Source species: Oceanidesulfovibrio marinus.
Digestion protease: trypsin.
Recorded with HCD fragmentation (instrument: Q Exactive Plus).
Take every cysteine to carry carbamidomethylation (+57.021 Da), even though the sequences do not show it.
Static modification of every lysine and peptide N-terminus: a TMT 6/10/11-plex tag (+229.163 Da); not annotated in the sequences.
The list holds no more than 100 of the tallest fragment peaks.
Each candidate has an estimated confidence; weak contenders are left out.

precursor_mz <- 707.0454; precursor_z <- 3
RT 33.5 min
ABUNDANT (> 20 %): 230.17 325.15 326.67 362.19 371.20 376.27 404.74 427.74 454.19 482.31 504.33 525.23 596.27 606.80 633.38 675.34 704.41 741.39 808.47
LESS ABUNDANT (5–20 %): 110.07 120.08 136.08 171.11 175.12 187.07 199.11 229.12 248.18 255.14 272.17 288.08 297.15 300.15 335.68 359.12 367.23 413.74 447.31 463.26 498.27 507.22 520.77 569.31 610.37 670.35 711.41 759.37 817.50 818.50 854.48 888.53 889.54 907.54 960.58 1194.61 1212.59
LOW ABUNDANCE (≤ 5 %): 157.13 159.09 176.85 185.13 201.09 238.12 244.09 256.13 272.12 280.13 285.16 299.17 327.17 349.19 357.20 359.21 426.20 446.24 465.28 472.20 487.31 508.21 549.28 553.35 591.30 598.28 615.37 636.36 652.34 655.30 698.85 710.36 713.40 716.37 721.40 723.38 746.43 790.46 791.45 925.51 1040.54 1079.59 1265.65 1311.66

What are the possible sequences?
HMATALADGDVPTGAPLPR [0.99]

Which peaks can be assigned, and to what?
y1+ +R 175.12
y2+ +P 272.17
y4+ +PL 482.31
y5+ +A 553.35
y6+ +G 610.37
y7+ +T 711.41
y8+ +P 808.47
y8++ 404.74
y9+ +V 907.54
y11+ +GD 1079.59
y12+ +D 1194.61
y13+ +A 1265.65
b1+ +H 367.23
b2+ +M 498.27
b3+ +A 569.31
b3++ 285.16
b4+ +T 670.35
b4++ 335.68
b5+ +A 741.39
b5++ 371.20
b6+ +L 854.48
b6++ 427.74
b7+ +A 925.51
b7++ 463.26
b8+ +D 1040.54
b8++ 520.77
b9++ +G 549.28
b10+ +D 1212.59
b10++ 606.80
b11+ +V 1311.66
y2-NH3+ 255.14
y4-NH3+ 465.28
y8-H2O+ 790.46
b4-H2O+ 652.34
b4-H2O++ 326.67
b5-H2O+ 723.38
b5-H2O++ 362.19
int AL-CO 157.13
int PT-CO 171.11
int AL 185.13
int AD 187.07
int PT 199.11
int PTG-H2O 238.12
int ADG 244.09
int PTG 256.13
int GDV 272.12
int DGD 288.08
int LAD 300.15
int PTGA 327.17
int ADGD 359.12
immonium H 110.07
cleaved tag 230.17

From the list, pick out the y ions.
y1, y2, y4, y5, y6, y7, y8, y9, y11, y12 and y13.

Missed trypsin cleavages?
Missed cleavages: none.

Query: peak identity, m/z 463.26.
m/z 463.26, ion b7++, the first 7 residues (HMATALA), charge 2+.

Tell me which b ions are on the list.
b1, b2, b3, b4, b5, b6, b7, b8, b9, b10 and b11.